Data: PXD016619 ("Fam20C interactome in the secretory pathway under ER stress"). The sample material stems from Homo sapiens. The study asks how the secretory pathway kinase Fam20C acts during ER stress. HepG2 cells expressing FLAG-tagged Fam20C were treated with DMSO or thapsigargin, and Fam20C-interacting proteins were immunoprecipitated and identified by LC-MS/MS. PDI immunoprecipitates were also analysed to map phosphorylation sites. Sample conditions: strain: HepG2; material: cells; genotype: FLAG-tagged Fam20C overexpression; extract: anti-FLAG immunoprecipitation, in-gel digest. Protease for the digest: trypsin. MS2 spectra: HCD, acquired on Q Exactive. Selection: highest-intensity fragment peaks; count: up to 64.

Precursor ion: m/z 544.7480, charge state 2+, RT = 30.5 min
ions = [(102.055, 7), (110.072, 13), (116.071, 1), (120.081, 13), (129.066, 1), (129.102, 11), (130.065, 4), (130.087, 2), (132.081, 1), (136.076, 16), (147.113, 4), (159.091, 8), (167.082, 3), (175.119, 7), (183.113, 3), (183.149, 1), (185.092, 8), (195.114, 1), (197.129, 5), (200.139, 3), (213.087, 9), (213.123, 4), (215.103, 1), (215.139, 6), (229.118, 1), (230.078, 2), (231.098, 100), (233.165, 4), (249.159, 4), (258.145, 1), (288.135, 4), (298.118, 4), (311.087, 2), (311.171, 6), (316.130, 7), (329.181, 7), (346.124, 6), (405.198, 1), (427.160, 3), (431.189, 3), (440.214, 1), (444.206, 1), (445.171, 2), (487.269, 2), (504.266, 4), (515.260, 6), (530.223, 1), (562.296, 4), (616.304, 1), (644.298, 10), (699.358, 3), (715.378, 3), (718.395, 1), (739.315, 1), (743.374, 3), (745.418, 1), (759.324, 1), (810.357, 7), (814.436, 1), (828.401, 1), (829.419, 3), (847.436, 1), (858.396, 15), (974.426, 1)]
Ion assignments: 231.098 -> y2 +PD | 346.124 -> y3 +D | 200.139 -> b2 +KA | 329.181 -> b3 +E | 515.260 -> b4 +W | 644.298 -> b5 +E | 743.374 -> b6 +V | 858.396 -> b7 +D | 213.087 -> y2-18 | 183.113 -> b2-17 | 311.171 -> b3-18 | 487.269 -> a4 | 616.304 -> a5 | 715.378 -> a6 | 215.103 -> int. VD | 229.118 -> int. EV | 288.135 -> int. EW-28 | 298.118 -> int. EW-18 | 316.130 -> int. EW | 427.160 -> int. EWE-18 | 445.171 -> int. EWE | 530.223 -> int. WEVD | 102.055 -> Imm-E | 159.091 -> Imm-W
Candidates, best first:
#1 KAEWEVDPD (near certain, 99%)
Modified residues: none | Molecular formula: C48H69N11O18 | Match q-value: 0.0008 | Source protein: Extracellular serine/threonine protein kinase FAM20C (FAM20C, Q8IXL6) | Position in protein: 416-424 | Organism: Homo sapiens | Measured neutral mass: 1087.481 Da | Specificity: one end was not made by the enzyme | Residues the ladder does not order: K1-A2, P8-D9